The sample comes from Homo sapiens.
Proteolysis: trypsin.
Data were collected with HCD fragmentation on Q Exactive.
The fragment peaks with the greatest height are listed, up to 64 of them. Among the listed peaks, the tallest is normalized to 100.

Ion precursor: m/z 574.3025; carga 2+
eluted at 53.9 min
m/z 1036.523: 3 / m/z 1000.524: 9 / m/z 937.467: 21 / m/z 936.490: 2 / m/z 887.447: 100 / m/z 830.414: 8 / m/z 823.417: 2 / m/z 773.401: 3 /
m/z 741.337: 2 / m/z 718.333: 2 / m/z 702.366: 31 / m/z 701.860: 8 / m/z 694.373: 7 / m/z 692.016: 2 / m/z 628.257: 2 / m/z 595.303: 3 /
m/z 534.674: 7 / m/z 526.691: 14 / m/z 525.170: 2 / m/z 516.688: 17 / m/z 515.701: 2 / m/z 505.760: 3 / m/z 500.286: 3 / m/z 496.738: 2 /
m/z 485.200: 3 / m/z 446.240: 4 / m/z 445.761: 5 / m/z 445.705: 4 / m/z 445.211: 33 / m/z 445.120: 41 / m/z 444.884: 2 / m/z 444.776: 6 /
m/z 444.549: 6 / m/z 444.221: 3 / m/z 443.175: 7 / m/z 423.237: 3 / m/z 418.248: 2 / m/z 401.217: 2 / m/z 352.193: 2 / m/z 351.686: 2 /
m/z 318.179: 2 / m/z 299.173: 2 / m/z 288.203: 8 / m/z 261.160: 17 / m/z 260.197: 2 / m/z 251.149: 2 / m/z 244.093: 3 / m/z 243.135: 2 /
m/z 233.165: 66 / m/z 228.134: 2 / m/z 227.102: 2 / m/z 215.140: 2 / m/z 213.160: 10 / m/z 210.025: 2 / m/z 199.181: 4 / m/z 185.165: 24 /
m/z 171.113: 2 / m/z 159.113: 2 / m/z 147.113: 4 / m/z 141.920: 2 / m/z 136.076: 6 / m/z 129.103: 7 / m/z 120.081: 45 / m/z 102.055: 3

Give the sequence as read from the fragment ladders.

Since the precursor at m/z 574.3025 has charge 2+, its neutral mass is 1146.590 Da.

Series: y; read from: C-terminus; start: water plus a proton (19.018):
y1 147.113: +128.095 = K
y2 260.197: +113.084 = L/I
y? 702.366: +442.169 = a gap, left open
y? 773.401: +71.035 = A
y? 830.414: +57.013 = G
y? 887.447: +57.033 = G
y? 1000.524: +113.077 = L/I
From the last y ion to the whole peptide (MH+): 147.07 = F

b series read N-terminus first; origin at a proton (1.007):
b2 261.160: +260.153 = tentatively F + L/I, order unknown
b3 318.179: +57.019 = G
b? 446.240: +128.061 = tentatively Q, or A + G, order unknown

What the steps support is FLGGA[gap 442.169]LK; they leave the rest open. L stands for leucine or isoleucine, which have the same mass.

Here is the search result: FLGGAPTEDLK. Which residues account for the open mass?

PTED weighs 442.170, for the gap of 442.169.
Whole peptide: calculated 1146.592 Da, measured 1146.590.

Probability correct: 99%
What each peak is: 102.06 = imm(E); 120.08 = imm(F); 129.10 = y1-H2O; 147.11 = y1; 171.11 = internal LG; 228.13 = internal LGG; 233.17 = a2; 260.20 = y2; 261.16 = b2; 299.17 = internal LGGA; 318.18 = b3; 351.69 = y6^2; 443.18 = internal PTED; 444.22 = y9^2; 446.24 = b5; 702.37 = y6; 773.40 = y7; 830.41 = y8; 887.45 = y9; 1000.52 = y10